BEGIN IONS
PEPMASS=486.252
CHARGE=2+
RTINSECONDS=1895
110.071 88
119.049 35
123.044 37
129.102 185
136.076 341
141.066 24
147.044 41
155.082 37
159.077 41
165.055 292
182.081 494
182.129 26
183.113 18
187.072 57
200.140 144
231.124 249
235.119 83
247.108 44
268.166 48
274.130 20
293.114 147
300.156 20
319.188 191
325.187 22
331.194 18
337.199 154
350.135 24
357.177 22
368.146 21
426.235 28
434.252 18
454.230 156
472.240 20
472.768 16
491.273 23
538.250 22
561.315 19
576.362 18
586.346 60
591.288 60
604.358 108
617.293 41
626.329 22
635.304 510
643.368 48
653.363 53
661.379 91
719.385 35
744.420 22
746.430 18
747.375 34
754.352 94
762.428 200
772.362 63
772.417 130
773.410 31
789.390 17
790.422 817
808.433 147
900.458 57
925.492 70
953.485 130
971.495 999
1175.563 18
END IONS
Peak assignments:
m/z 182.081: y1
m/z 368.146: y3
m/z 538.250: y5
m/z 635.304: y6
m/z 772.362: y7
m/z 900.458: y8
m/z 200.140: b2
m/z 337.199: b3
m/z 434.252: b4
m/z 491.273: b5
m/z 604.358: b6
m/z 661.379: b7
m/z 331.194: b7++
m/z 790.422: b8
m/z 293.114: y2-H2O
m/z 350.135: y3-H2O
m/z 617.293: y6-H2O
m/z 754.352: y7-H2O
m/z 182.129: b2-H2O
m/z 183.113: b2-NH3
m/z 319.188: b3-H2O
m/z 586.346: b6-H2O
m/z 643.368: b7-H2O
m/z 772.417: b8-H2O
m/z 576.362: a6
m/z 762.428: a8
m/z 971.495: precursor
m/z 155.082: PG internal
m/z 159.077: GE-CO internal
m/z 187.072: GE internal
m/z 235.119: HP internal
m/z 268.166: PGL internal
m/z 300.156: LGE internal
m/z 325.187: PGLG internal
m/z 357.177: GLGE internal
m/z 454.230: PGLGE internal
m/z 110.071: imm(H)
m/z 136.076: imm(Y)
Sequence: AKHPGLGEY - 99%
Monoisotopic mass: 970.4872 Da | Backbone bonds with an ion: 8 of 8 | Taxon: Homo sapiens

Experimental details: The sample was obtained from Homo sapiens. Protease: none. The instrument was Orbitrap Ascend.